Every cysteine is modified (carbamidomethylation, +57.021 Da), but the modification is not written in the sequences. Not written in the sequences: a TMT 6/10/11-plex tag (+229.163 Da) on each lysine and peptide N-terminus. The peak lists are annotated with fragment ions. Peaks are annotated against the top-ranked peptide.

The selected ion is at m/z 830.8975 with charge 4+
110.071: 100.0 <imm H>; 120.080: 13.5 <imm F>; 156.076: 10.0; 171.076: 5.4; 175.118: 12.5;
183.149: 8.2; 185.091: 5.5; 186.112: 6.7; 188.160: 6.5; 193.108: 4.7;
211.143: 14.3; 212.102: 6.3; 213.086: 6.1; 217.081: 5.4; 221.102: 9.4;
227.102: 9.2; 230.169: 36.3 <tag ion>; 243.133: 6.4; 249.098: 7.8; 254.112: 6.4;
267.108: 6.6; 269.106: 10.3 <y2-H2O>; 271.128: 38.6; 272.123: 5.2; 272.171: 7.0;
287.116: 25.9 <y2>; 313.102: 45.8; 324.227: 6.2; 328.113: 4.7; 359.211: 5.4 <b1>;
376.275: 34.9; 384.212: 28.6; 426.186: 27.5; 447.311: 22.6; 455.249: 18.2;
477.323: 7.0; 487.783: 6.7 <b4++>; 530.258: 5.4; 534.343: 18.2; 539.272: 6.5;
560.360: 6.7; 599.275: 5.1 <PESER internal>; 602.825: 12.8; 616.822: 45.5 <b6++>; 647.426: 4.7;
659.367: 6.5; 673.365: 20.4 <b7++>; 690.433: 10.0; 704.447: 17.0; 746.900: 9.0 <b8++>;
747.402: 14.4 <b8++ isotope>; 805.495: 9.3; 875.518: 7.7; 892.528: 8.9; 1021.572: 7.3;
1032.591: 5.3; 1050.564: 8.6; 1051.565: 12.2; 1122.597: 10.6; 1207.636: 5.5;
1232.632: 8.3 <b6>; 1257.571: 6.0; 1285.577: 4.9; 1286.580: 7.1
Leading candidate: EKEEEELFPESERPEMLSEQEHM (80%)
Measured neutral mass: 3319.561 Da

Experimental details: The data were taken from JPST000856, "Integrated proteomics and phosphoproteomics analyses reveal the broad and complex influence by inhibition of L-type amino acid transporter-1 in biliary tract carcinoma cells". Biological source: Homo sapiens. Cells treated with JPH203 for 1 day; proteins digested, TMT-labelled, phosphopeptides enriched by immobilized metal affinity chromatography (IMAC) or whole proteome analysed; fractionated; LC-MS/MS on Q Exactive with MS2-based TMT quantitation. Experimental condition: strain: KKU-213; material: biliary tract cancer cells; extract: whole proteome. The digestion used trypsin. Spectra from Q Exactive.